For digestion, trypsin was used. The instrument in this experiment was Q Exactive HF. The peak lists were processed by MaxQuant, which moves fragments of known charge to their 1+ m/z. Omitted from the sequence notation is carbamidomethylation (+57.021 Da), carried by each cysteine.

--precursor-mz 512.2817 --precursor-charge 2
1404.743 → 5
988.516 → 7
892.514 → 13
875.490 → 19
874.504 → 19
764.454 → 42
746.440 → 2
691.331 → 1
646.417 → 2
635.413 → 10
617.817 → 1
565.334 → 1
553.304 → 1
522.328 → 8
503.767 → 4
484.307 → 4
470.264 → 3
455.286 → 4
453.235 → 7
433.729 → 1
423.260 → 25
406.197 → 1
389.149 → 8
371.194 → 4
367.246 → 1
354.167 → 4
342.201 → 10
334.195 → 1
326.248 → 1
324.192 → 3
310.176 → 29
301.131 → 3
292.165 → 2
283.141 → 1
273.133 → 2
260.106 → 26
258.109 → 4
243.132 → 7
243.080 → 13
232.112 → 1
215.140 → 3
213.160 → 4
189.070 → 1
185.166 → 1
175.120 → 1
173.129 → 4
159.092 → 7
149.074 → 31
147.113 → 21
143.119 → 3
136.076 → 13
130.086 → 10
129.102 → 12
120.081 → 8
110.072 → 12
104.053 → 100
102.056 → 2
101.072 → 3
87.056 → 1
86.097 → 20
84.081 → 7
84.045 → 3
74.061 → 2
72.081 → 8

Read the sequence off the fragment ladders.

The neutral mass calculated from the precursor m/z 512.2817 and charge 2+ is 1022.549 Da.

y series (read from the C-terminus; start 19.018, water plus a proton):
y1 147.113: +128.095 = K
y2 310.176: +163.063 = Y
y3 423.260: +113.084 = L/I
y4 522.328: +99.068 = V
y5 635.413: +113.085 = L/I
y6 764.454: +129.041 = E
y7 892.514: +128.060 = Q
Difference between MH+ and the last y ion: 131.04 = M

b series, reading in from the N-terminus, initial value a proton (1.007):
b2 260.106: +259.099 = a gap that fits C(+57.02) + V, or M + Q (order open)
b3 389.149: +129.043 = E

The peptide MQELVLYK is the match, with a theoretical mass of 1022.547 Da. These steps cannot tell L from I.

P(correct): 99%
Labelled peaks:
72.081: Imm-V
84.045: Imm-E-H2O
84.081: Imm-K-NH3
86.097: Imm-L/I
101.072: Imm-Q
102.056: Imm-E
104.053: Imm-M
129.102: y1-H2O
130.086: y1-NH3
136.076: Imm-Y
147.113: y1
185.166: LV-CO internal
213.160: LV internal
215.140: EL-CO internal
232.112: a2
243.080: b2-NH3
243.132: EL internal
258.109: QE internal
260.106: b2
292.165: y2-H2O
310.176: y2
324.192: ELV-H2O internal
342.201: ELV internal
371.194: QEL internal
389.149: b3
423.260: y3
455.286: ELVL internal
470.264: QELV internal
503.767: parent-NH3²⁺
522.328: y4
635.413: y5
746.440: y6-H2O
764.454: y6
874.504: y7-H2O
875.490: y7-NH3
892.514: y7